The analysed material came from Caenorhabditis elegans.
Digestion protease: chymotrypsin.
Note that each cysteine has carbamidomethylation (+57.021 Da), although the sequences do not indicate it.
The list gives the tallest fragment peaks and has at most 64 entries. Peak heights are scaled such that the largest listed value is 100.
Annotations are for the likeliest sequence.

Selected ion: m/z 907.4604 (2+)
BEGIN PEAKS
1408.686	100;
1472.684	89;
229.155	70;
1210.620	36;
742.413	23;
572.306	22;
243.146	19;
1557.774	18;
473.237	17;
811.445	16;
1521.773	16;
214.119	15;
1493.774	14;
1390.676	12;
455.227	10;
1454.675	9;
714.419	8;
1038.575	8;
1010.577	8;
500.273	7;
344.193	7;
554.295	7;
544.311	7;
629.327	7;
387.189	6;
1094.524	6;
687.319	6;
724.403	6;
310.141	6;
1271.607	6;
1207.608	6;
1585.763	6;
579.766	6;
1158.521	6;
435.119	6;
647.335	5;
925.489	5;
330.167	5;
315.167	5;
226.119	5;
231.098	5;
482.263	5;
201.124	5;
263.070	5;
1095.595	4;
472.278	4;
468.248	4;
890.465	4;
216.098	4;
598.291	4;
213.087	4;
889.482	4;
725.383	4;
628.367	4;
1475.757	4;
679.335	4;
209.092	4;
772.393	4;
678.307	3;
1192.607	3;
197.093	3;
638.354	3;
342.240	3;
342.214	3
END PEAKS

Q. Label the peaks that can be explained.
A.
229.16 → y(2) +PL
342.24 → y(3) +I
214.12 → b(2) +VN
315.17 → b(3) +T
811.45 → b(7)
925.49 → b(9) +GG
1038.58 → b(10) +L
1095.60 → b(11) +G
1210.62 → b(12) +D
679.34 → b(13)^2 +M[Oxidation]
1472.68 → b(14) +D
1585.76 → b(15) +I
197.09 → b(2)-17
1192.61 → b(12)-18
1408.69 → b(14)-64
1454.68 → b(14)-18
1521.77 → b(15)-64
1010.58 → a(10)
1557.77 → a(15)
435.12 → int GDM[Oxidation]D

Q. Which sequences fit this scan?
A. VNTPRKDGGLGDM[Oxidation]DIPL
Reliability: secure, 99%